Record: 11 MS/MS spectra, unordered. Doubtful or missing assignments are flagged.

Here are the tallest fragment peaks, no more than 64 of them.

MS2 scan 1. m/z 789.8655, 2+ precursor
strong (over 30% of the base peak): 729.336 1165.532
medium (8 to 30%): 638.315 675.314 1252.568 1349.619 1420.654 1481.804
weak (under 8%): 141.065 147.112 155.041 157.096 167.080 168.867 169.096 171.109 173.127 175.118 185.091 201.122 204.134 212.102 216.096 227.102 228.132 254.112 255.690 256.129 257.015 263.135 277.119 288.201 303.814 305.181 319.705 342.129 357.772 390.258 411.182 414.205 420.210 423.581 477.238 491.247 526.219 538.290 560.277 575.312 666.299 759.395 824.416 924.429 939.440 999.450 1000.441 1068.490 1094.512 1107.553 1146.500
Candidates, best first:
#1 ASAPSPEDSVFADTGK (99%)
Matched peaks: {"147.11": "y1", "204.13": "y2", "305.18": "y3", "420.21": "y4", "491.25": "y5", "638.32": "y6", "824.42": "y8", "939.44": "y9", "1068.49": "y10", "1165.53": "y11", "1252.57": "y12", "1349.62": "y13", "675.31": "y13²⁺", "1420.65": "y14", "414.21": "b5", "666.30": "y13-H2O²⁺", "141.07": "b2-H2O", "212.10": "b3-H2O", "157.10": "internal PS-CO", "167.08": "internal PS-H2O", "169.10": "internal AP", "185.09": "internal PS", "227.10": "internal PE", "256.13": "internal SAP", "342.13": "internal PED"}

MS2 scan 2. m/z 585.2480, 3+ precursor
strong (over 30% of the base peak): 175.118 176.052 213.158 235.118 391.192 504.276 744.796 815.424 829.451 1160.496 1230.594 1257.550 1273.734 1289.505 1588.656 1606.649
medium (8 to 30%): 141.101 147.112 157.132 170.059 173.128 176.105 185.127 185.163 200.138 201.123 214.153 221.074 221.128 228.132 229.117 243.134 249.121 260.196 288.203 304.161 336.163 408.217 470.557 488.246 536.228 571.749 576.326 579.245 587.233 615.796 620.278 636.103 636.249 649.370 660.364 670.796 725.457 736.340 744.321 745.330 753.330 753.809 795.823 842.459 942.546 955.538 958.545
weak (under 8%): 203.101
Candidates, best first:
#1 SLSGSADENPSCGTGSER (60%)
Matched peaks: {"175.12": "y1", "304.16": "y2", "391.19": "y3", "201.12": "b2", "1289.51": "b14-NH3", "173.13": "a2", "579.25": "prec-H2O³⁺"}

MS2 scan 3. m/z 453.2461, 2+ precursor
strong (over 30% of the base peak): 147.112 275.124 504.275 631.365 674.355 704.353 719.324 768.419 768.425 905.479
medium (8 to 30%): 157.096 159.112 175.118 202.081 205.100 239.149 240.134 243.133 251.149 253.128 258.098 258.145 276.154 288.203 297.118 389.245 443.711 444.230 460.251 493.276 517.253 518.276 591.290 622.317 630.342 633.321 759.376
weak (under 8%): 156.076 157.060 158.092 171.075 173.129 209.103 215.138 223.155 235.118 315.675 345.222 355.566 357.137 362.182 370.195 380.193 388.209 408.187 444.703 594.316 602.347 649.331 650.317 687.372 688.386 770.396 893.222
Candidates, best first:
#1 HHLELEK (99%)
Matched peaks: {"147.11": "y1", "276.15": "y2", "389.25": "y3", "518.28": "y4", "631.37": "y5", "768.43": "y6", "275.12": "b2", "388.21": "b3", "517.25": "b4", "630.34": "b5", "315.68": "b5²⁺", "759.38": "b6", "380.19": "b6²⁺", "258.15": "y2-H2O", "370.20": "b3-H2O", "905.48": "prec", "493.28": "internal HLEL"}

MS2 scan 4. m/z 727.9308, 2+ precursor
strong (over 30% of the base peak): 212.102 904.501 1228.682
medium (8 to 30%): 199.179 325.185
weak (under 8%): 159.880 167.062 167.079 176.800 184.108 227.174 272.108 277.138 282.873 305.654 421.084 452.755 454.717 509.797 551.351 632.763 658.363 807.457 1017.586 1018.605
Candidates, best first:
#1 LLPLVHQCYLKK (60%)
Matched peaks: {"551.35": "y4", "1228.68": "y10", "227.17": "b2", "904.50": "b8", "452.76": "b8²⁺", "199.18": "a2"}

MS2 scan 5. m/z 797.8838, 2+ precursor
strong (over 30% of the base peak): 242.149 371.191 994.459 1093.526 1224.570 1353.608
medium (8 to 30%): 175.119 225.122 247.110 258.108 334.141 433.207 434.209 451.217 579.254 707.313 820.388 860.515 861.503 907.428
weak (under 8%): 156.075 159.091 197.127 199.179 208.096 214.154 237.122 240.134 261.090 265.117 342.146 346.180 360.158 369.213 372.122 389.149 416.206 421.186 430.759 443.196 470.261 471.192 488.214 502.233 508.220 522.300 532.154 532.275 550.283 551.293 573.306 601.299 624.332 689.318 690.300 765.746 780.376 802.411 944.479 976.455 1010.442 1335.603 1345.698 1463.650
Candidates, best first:
#1 LQEMVSSIQASMDR (99%)
Matched peaks: {"175.12": "y1", "421.19": "y3", "508.22": "y4", "579.25": "y5", "707.31": "y6", "907.43": "y8", "994.46": "y9", "1093.53": "y10", "1224.57": "y11", "1353.61": "y12", "242.15": "b2", "371.19": "b3", "502.23": "b4", "601.30": "b5", "976.46": "y9-H2O", "1335.60": "y12-H2O", "1463.65": "y13-H2O", "225.12": "b2-NH3", "214.15": "a2", "573.31": "a5", "258.11": "internal QE", "261.09": "internal EM", "342.15": "internal EMV-H2O", "360.16": "internal EMV", "389.15": "internal QEM", "488.21": "internal QEMV"}

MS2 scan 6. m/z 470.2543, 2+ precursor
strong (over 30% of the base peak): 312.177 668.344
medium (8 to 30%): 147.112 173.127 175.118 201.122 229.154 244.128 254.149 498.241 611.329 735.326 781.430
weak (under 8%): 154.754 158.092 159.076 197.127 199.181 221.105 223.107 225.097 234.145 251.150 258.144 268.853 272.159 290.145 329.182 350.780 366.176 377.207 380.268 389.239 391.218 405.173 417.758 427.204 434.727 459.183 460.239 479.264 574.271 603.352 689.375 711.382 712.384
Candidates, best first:
#1 ASLGLADHR (99%)
Matched peaks: {"175.12": "y1", "312.18": "y2", "427.20": "y3", "498.24": "y4", "611.33": "y5", "668.34": "y6", "781.43": "y7", "391.22": "y7²⁺", "159.08": "b2", "272.16": "b3", "329.18": "b4", "158.09": "y1-NH3", "254.15": "b3-H2O", "173.13": "internal SL-CO", "201.12": "internal SL", "258.14": "internal SLG"}

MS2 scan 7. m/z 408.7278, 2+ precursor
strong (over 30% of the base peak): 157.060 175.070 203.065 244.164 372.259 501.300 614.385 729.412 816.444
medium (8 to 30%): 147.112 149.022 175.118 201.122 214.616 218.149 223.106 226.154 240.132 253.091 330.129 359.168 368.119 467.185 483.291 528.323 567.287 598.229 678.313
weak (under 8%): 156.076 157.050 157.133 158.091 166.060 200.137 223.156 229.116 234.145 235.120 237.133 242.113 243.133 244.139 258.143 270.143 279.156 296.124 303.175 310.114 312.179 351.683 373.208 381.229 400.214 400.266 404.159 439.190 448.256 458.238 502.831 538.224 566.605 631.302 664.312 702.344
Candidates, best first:
#1 SDIEKPK (99%)
Matched peaks: {"147.11": "y1", "244.16": "y2", "372.26": "y3", "501.30": "y4", "614.39": "y5", "729.41": "y6", "203.07": "b2", "226.15": "y2-H2O", "483.29": "y4-H2O", "175.07": "a2", "400.21": "prec-NH3²⁺", "816.44": "prec", "201.12": "internal DI-CO", "229.12": "internal DI", "240.13": "internal EK-H2O", "243.13": "internal IE", "258.14": "internal EK"}

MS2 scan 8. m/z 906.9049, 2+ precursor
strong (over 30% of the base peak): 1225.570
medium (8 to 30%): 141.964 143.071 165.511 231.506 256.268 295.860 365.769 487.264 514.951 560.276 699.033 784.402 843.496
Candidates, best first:
#1 ENGGTEPDASAPAEPGWK (60%)
Matched peaks: {"487.26": "y4", "784.40": "y7", "1225.57": "y12"}

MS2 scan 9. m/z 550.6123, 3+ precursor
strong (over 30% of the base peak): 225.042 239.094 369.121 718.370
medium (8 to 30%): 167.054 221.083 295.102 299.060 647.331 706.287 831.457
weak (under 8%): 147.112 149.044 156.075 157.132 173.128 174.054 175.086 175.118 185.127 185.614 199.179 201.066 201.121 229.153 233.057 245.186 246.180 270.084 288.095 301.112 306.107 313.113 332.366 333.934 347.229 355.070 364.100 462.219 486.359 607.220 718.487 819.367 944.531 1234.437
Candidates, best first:
#1 VSGVECMIIANDATVK (90%)
Matched peaks: {"147.11": "y1", "246.18": "y2", "347.23": "y3", "647.33": "y6", "718.37": "y7", "831.46": "y8", "944.53": "y9", "706.29": "b7", "819.37": "b8", "229.15": "y2-NH3", "201.12": "y4-NH3²⁺", "301.11": "internal AND", "364.10": "internal ECM"}

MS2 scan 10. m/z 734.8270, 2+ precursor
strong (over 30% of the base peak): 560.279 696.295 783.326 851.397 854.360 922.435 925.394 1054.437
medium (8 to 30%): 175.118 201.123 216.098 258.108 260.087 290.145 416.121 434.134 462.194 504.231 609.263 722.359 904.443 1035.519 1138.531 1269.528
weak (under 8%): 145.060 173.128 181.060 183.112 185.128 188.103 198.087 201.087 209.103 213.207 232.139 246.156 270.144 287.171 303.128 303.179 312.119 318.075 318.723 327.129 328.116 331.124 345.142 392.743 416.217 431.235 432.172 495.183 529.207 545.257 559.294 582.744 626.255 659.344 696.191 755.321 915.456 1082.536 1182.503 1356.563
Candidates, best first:
#1 SGDACIAEYQQAGR (99%)
Matched peaks: {"175.12": "y1", "232.14": "y2", "303.18": "y3", "431.24": "y4", "559.29": "y5", "722.36": "y6", "851.40": "y7", "922.44": "y8", "1035.52": "y9", "1138.53": "y10", "145.06": "b2", "260.09": "b3", "331.12": "b4", "434.13": "b5", "416.12": "b5-H2O", "529.21": "b6-H2O", "303.13": "a4"}

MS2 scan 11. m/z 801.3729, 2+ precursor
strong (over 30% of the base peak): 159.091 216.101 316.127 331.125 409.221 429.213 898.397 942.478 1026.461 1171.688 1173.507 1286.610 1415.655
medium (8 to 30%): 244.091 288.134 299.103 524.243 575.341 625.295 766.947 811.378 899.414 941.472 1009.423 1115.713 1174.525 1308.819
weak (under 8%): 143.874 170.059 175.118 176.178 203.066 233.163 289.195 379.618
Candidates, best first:
#1 WELFQSWTDFSR (99%)
Matched peaks: {"175.12": "y1", "409.22": "y3", "524.24": "y4", "625.30": "y5", "811.38": "y6", "898.40": "y7", "1026.46": "y8", "1286.61": "y10", "1415.66": "y11", "316.13": "b2", "429.21": "b3", "1009.42": "y8-NH3", "288.13": "a2", "159.09": "W immonium"}

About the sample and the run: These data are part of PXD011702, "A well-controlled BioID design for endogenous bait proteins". The sample was obtained from Homo sapiens. Proteins were cut into peptides with trypsin. These spectra were measured on Q Exactive. Fragment m/z values are singly charged equivalents where a charge could be assigned, and as recorded otherwise.